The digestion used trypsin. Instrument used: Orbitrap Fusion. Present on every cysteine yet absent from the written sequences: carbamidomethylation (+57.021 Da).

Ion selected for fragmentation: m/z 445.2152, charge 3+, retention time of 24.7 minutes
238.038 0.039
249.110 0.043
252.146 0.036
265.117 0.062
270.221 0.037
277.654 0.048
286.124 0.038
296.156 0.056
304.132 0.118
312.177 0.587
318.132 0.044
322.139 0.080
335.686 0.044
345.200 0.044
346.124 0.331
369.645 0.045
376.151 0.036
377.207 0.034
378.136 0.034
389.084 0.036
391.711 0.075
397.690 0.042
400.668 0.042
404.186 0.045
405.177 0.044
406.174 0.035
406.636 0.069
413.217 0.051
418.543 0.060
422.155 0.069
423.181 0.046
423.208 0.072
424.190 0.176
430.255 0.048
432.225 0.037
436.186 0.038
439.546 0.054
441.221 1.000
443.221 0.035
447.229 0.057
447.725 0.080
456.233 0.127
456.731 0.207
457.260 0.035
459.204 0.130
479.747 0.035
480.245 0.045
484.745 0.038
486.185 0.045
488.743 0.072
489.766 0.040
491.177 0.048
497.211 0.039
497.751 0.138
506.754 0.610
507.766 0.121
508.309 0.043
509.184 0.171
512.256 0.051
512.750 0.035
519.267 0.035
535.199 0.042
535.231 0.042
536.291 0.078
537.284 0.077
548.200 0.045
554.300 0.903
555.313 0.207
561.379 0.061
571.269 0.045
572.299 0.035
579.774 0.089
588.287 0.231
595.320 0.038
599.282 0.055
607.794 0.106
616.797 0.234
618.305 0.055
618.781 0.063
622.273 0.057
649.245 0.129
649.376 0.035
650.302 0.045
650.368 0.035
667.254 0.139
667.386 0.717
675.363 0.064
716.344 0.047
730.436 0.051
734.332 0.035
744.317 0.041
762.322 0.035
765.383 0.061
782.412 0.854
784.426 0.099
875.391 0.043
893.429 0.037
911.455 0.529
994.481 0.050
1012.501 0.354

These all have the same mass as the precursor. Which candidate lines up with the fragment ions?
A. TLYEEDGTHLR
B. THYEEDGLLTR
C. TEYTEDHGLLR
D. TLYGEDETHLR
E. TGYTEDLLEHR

(E)
Compare the matched b and y ions: 1 for A, 1 for B, 1 for C, 1 for D and 17 for E.

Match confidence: confident
Marked peaks: 265.117 is internal-YT, 277.654 is y4^2, 304.132 is b3-H2O, 312.177 is y2, 322.139 is b3, 346.124 is internal-TED, 391.711 is y6^2, 405.177 is b4-H2O, 423.181 is b4, 423.208 is y3-H2O, 424.190 is y3-NH3, 439.546 is p-NH3^3, 441.221 is y3, 447.229 is y7-H2O^2, 456.233 is y7^2, 459.204 is internal-TEDL, 497.751 is y8-H2O^2, 506.754 is y8^2, 509.184 is internal-YTED, 536.291 is y4-H2O, 554.300 is y4, 579.774 is y9-NH3^2, 588.287 is y9^2, 607.794 is y10-H2O^2, 616.797 is y10^2, 649.245 is b6-H2O, 649.376 is y5-H2O, 667.254 is b6, 667.386 is y5, 762.322 is b7-H2O, 765.383 is y6-NH3, 782.412 is y6, 893.429 is b8, 911.455 is y7, 1012.501 is y8